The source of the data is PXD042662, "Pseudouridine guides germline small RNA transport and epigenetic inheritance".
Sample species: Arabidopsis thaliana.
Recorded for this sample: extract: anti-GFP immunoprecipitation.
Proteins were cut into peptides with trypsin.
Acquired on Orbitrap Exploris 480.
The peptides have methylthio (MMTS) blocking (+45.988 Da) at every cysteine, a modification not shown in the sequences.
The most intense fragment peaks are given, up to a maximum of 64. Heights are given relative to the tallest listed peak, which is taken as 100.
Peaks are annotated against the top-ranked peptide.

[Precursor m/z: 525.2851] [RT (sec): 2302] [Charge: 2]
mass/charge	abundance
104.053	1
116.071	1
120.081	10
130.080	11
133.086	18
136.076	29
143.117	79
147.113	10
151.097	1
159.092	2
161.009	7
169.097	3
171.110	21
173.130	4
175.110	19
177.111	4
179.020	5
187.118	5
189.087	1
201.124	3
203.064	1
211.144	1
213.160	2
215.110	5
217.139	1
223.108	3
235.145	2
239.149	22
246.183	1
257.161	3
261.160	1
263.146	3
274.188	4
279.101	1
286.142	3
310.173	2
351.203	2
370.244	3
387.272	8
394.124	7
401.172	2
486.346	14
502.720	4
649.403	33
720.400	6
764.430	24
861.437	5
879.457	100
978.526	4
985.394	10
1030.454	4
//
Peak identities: y2 +VR (274.188), y3 +I (387.272), y5 +YV (649.403), y6 +D (764.430), y7 +D (879.457), y8 +V (978.526), b3 +AVD (286.142), b4 +D (401.172), y2-NH3 (257.161), y3-NH3 (370.244), a2 (143.117), int(VI) (213.160), int(DDY) (394.124), imm(Y) (136.076)
Peptide call: AVDDYVIVR (prob. 99%)
Modifications: none | Precursor mass error: +0.3 ppm | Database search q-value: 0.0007 | Precursor neutral mass: 1048.556 Da | Cleavage: one end was not made by the enzyme | Order not fixed by the main ion series: Y5-V6, V8-R9